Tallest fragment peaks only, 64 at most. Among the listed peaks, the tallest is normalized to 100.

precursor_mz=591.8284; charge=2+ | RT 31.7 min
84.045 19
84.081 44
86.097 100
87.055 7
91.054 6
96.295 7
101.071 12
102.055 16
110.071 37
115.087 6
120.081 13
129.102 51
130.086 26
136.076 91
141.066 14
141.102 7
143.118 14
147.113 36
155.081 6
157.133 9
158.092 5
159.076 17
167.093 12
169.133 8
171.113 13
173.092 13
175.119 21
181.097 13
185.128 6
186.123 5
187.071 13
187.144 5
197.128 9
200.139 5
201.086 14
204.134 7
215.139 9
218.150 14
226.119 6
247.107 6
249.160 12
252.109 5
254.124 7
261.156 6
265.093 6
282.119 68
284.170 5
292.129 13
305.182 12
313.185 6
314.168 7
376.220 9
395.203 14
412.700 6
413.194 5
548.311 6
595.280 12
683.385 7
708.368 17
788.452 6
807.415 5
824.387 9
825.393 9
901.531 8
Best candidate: SH[Carbamidomethyl]LAELVASAK, about even, 60% or [Carbamidomethyl]-SHLAELVASAK, less likely, 10%
Same sequence; the site is what is uncertain.
Assigned peaks, taking the likeliest candidate: 86.097 -> immonium L/I | 282.119 -> b2 | 129.102 -> y1-H2O | 84.081 -> immonium K-NH3 | 110.071 -> immonium H | 147.113 -> y1 | 130.086 -> y1-NH3 | 84.045 -> immonium E-H2O | 708.368 -> b6 | 102.055 -> immonium E | 395.203 -> b3 | 218.150 -> y2 | 305.182 -> y3 | 595.280 -> b5 | 376.220 -> y4 | 901.531 -> y9 | 254.124 -> a2 | 314.168 -> int. LAE | 788.452 -> y8 | 548.311 -> y10++ | 200.139 -> y2-H2O

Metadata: The sample derives from Escherichia coli. Enzymatic digestion was performed using trypsin. MS instrument: Q Exactive | fragmentation: HCD.